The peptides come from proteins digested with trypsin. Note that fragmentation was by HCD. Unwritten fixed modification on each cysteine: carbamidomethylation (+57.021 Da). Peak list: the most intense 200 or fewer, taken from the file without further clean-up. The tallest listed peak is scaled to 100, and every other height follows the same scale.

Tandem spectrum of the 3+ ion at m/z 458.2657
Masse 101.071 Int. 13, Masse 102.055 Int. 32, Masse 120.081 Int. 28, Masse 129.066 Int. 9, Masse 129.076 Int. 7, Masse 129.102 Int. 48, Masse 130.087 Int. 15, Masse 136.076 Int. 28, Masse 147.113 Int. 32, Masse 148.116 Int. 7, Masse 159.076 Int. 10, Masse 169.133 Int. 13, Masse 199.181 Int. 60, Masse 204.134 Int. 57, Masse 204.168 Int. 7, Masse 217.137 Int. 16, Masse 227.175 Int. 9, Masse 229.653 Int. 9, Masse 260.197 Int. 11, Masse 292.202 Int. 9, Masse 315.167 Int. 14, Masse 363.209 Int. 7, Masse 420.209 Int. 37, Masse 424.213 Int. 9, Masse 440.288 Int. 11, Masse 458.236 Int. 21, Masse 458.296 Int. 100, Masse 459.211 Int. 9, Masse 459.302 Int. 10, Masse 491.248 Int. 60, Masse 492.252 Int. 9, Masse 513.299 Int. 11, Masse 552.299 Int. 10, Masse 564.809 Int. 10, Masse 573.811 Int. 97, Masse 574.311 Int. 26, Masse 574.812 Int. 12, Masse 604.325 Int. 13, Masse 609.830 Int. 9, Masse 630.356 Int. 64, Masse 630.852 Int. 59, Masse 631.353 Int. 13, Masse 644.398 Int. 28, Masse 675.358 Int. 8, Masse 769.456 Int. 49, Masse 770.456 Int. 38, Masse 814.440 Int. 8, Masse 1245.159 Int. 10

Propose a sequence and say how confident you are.
LLERVSAIASEGK [near certain]

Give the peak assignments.
* 573.811 = y(11)(2+)
* 630.356 = y(12)(2+)
* 199.181 = a(2)
* 491.248 = y(5)
* 630.852 = y(12)(2+) isotope
* 204.134 = y(2)
* 769.456 = b(7)
* 129.102 = y(1)-18
* 770.456 = b(7) isotope
* 420.209 = y(4)
* 147.113 = y(1)
* 102.055 = E immonium
* 574.311 = y(11)(2+) isotope
* 130.087 = y(1)-17
* 315.167 = y(3)-18
* 604.325 = y(6)
* 631.353 = y(12)(2+) 2nd isotope
* 574.812 = y(11)(2+) 2nd isotope
* 159.076 = int(SA)
* 564.809 = y(11)-18(2+)
* 227.175 = b(2)
* 492.252 = y(5) isotope
* 675.358 = y(7)
* 148.116 = y(1) isotope

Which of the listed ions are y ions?
y1, y2, y4, y5, y6, y7, y11 and y12.

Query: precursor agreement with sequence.
Error +2.2 ppm vs. calculated m/z 458.2647.

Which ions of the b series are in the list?
b2 and b7.